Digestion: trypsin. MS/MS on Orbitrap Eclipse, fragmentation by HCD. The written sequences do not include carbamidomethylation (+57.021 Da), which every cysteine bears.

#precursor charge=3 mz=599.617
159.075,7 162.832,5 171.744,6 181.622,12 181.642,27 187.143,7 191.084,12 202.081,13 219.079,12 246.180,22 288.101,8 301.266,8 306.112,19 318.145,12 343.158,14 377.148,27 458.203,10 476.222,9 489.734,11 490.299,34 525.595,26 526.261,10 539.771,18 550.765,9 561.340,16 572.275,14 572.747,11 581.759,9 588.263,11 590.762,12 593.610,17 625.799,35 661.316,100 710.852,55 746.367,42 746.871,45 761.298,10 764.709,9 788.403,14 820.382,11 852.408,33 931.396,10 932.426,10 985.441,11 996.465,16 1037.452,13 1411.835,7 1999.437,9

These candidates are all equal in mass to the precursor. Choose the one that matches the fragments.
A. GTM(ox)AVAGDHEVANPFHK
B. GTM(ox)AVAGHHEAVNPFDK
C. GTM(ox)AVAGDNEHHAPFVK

Candidate C, GTM(ox)AVAGDNEHHAPFVK. Matched b and y fragment ions: 9 for A, 8 for B and 12 for C.

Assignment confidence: 0.99
Fragment ions: b2 (159.075), M(ox)A-CO internal (191.084), M(ox)A internal (219.079), y2 (246.180), b3-H2O (288.101), b3 (306.112), M(ox)AV internal (318.145), VAGD internal (343.158), b4 (377.148), b5-H2O (458.203), b5 (476.222), y4 (490.299), y9^2+ (539.771), y5 (561.340), precursor-H2O^3+ (593.610), y11^2+ (625.799), y12^2+ (661.316), y13^2+ (710.852), y14^2+ (746.367), y14^2+ 13C (746.871)